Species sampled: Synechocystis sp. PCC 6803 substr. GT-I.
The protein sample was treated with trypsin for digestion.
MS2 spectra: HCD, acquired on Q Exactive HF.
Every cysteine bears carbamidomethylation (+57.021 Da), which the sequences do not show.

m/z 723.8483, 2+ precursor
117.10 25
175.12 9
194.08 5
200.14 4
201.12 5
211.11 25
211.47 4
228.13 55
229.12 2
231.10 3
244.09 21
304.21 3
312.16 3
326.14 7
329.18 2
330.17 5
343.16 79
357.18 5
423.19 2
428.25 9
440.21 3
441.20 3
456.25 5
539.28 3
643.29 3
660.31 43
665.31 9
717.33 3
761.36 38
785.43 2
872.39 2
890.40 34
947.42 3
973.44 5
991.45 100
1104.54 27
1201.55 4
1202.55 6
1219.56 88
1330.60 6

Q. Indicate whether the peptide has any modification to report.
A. No.

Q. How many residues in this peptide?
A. The peptide has 12 residues.

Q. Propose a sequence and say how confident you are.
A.
* VQDITETPCVER	almost certain

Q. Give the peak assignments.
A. 175.12 -> y1, 200.14 -> a2, 201.12 -> int DI-CO, 211.11 -> b2-NH3, 228.13 -> b2, 229.12 -> int DI, 231.10 -> int TE, 244.09 -> int QD, 312.16 -> int DIT-H2O, 326.14 -> b3-NH3, 330.17 -> int DIT, 343.16 -> b3, 357.18 -> int QDI, 428.25 -> a4, 456.25 -> b4, 539.28 -> b5-H2O, 643.29 -> y5-NH3, 660.31 -> y5, 665.31 -> y11-H2O^2+, 761.36 -> y6, 872.39 -> y7-H2O, 890.40 -> y7, 973.44 -> y8-H2O, 991.45 -> y8, 1104.54 -> y9, 1201.55 -> y10-H2O, 1202.55 -> y10-NH3, 1219.56 -> y10, 1330.60 -> y11-NH3

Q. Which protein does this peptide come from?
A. Acetolactate synthase small subunit (ilvH, Q55141), residues 73 to 84.

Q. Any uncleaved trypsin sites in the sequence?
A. No site was missed.

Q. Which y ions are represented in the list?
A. y1, y5, y6, y7, y8, y9 and y10.